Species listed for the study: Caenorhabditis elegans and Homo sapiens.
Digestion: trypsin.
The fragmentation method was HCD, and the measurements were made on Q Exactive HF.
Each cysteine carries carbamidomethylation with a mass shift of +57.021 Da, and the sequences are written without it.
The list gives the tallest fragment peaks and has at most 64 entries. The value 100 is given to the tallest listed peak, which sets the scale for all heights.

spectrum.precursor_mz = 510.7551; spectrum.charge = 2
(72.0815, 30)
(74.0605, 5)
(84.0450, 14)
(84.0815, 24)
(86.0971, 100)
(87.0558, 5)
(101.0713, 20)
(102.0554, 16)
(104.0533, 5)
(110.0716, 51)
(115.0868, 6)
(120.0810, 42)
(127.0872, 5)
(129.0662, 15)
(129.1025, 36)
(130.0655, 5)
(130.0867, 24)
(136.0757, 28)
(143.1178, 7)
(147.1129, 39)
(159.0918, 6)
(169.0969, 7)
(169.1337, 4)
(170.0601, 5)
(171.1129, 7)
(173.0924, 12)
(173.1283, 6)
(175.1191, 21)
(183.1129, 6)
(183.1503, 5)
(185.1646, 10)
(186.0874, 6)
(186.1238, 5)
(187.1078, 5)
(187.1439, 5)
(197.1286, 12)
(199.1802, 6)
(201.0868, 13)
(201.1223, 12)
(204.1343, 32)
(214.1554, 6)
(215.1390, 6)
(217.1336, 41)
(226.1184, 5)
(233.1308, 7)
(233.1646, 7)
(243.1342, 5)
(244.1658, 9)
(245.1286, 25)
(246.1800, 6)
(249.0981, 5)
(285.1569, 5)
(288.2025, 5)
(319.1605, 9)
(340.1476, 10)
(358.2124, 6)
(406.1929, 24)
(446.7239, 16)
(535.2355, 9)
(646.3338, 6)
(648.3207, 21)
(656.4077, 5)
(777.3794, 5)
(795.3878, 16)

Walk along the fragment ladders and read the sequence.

The 2+ precursor ion, m/z 510.7551, has neutral mass 1019.496 Da.

Starting from water plus a proton (19.018), the y series reads from the C-terminus:
y1 147.1129: +128.0951 = K
y2 204.1343: +57.0214 = G
y3 319.1605: +115.0262 = a gap consistent with D
y4 406.1929: +87.0324 = S
y5 535.2355: +129.0426 = E
y6 648.3207: +113.0852 = L/I
y7 795.3878: +147.0671 = F
How far from the last y ion to MH+? 225.12 = a gap that could be P + Q

b ions: N-terminus first, starting mass one proton (1.007):
b? 129.0662: +128.0589 = a gap that could be Q, or A + G
b? 226.1184: +97.0522 = P

Result: (128.0589 Da)PFLES(115.0262 Da)GK, incomplete where a mass is shown. L stands for leucine or isoleucine, which have the same mass.

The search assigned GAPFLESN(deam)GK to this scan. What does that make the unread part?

The gap of 128.0589 is GA, calculated 128.059.
The gap of 115.0262 is N(deam), calculated 115.027.
Its calculated mass is 1019.492 Da, and the precursor gives 1019.496.

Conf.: very high
What each peak is: 84.0450: Imm-E-H2O, 84.0815: Imm-K-NH3, 86.0971: Imm-L/I, 101.0713: a2+, 102.0554: Imm-E, 120.0810: Imm-F, 129.0662: b2+, 129.1025: y1-H2O+, 130.0867: y1-NH3+, 147.1129: y1+, 169.0969: int(AP), 186.1238: y2-H2O+, 187.1078: y2-NH3+, 204.1343: y2+, 215.1390: int(LE-CO), 217.1336: int(PF-CO), 226.1184: b3+, 243.1342: int(LE), 245.1286: int(PF), 319.1605: y3+, 358.2124: int(PFL), 406.1929: y4+, 446.7239: y8++, 535.2355: y5+, 648.3207: y6+, 777.3794: y7-H2O+, 795.3878: y7+